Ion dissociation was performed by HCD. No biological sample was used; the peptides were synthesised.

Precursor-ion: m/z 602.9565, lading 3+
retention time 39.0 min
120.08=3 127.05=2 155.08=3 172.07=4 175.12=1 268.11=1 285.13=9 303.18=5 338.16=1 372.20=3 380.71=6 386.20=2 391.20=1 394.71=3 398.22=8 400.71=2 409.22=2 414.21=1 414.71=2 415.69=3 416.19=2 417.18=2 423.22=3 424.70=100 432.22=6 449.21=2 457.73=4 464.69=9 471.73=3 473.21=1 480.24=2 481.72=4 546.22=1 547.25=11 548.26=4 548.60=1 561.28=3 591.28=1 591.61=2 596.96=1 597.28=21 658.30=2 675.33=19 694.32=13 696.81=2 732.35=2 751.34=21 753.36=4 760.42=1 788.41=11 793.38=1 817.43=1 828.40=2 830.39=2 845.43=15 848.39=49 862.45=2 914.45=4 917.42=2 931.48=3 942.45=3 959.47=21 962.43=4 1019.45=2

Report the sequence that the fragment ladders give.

Precursor (3+) at m/z 602.9565: neutral mass 1805.848 Da.

Starting from water plus a proton (19.018), the y series reads from the C-terminus:
y1 175.12: +156.10 = R
y2 303.18: +128.06 = Q
y3 432.22: +129.04 = E
y4 547.25: +115.03 = D
y5 694.32: +147.07 = F
y6 751.34: +57.02 = G
y7 848.39: +97.05 = P
y8 962.43: +114.04 = N
y9 1019.45: +57.02 = G
Delta mass, final y ion to intact peptide (MH+): 787.40 = an open gap

The b series is read from the N-terminus and starts from a proton (1.007):
b2 285.13: +284.12 = maybe F + H; order not shown
b3 398.22: +113.09 = L/I
b4 561.28: +163.06 = Y
b5 675.33: +114.05 = N
b6 788.41: +113.08 = L/I
b7 845.43: +57.02 = G
b8 959.47: +114.04 = N

Putting the steps together: {284.12}LYNLGNPGFDEQR. This is not a full sequence. I and L are not distinguished.

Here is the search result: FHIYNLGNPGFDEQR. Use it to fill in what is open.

FH accounts for the 284.12 gap (calc. 284.127).
Calculated mass 1805.849 Da; observed 1805.848 Da.

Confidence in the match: 99%
Peaks accounted for:
120.08  immonium F
155.08  internal PG
172.07  internal GN
175.12  y1
285.13  b2
303.18  y2
338.16  b5++
386.20  b6-NH3++
391.20  internal IYN
394.71  b6++
398.22  b3
414.21  y3-H2O
414.71  b7-NH3++
415.69  y7-H2O++
416.19  y7-NH3++
417.18  internal PGFD
423.22  b7++
424.70  y7++
432.22  y3
471.73  b8-NH3++
473.21  y8-NH3++
480.24  b8++
481.72  y8++
546.22  internal PGFDE
547.25  y4
561.28  b4
597.28  parent-NH3+++
658.30  b5-NH3
675.33  b5
694.32  y5
696.81  y12-NH3++
751.34  y6
753.36  y13-NH3++
760.42  a6
788.41  b6
817.43  a7
828.40  b7-NH3
845.43  b7
848.39  y7
931.48  a8
942.45  b8-NH3
959.47  b8
962.43  y8
1019.45  y9